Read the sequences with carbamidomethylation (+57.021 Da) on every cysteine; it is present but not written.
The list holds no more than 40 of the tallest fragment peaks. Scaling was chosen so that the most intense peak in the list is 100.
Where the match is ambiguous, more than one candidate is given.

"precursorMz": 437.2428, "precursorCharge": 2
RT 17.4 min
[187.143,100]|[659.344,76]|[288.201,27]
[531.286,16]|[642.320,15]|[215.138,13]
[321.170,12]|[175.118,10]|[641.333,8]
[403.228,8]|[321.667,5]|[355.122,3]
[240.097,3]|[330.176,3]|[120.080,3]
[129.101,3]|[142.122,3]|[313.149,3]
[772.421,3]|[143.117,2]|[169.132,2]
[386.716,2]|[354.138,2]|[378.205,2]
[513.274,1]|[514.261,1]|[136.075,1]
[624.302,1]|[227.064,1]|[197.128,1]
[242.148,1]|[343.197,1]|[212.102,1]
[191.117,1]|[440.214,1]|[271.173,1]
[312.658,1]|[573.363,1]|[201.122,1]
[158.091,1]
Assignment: TIQQDLR 99%
Mods: none
Elemental formula: C36H64N12O13
Calculated mass: 872.4716 Da
Cleavages seen: 6 of 6
From protein: Conserved oligomeric Golgi complex subunit 2 (cogc-2, Q21444)
Protein positions: 53-59
Organism: Caenorhabditis elegans
Ion assignments:
y1-NH3 158.091
y1 175.118
a2 187.143
b2-H2O 197.128
b2 215.138
internal IQ 242.148
y2-NH3 271.173
y2 288.201
y5-H2O 2+ 321.170
y5 2+ 330.176
b3 343.197
y6-NH3 2+ 378.205
y6 2+ 386.716
y3 403.228
y4-H2O 513.274
y4-NH3 514.261
y4 531.286
y5-H2O 641.333
y5-NH3 642.320
y5 659.344
y6 772.421

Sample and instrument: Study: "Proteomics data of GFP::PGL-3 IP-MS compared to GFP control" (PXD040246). The material is from Caenorhabditis elegans. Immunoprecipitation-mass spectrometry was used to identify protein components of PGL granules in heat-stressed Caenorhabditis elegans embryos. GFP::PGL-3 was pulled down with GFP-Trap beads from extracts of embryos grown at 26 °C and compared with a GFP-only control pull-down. Sample details: material: embryos; treatment: heat stress (26 °C); extract: GFP-Trap immunoprecipitation. The proteins were cleaved with trypsin. The measurements used Orbitrap Exploris 480 as the mass spectrometer and HCD for fragmentation.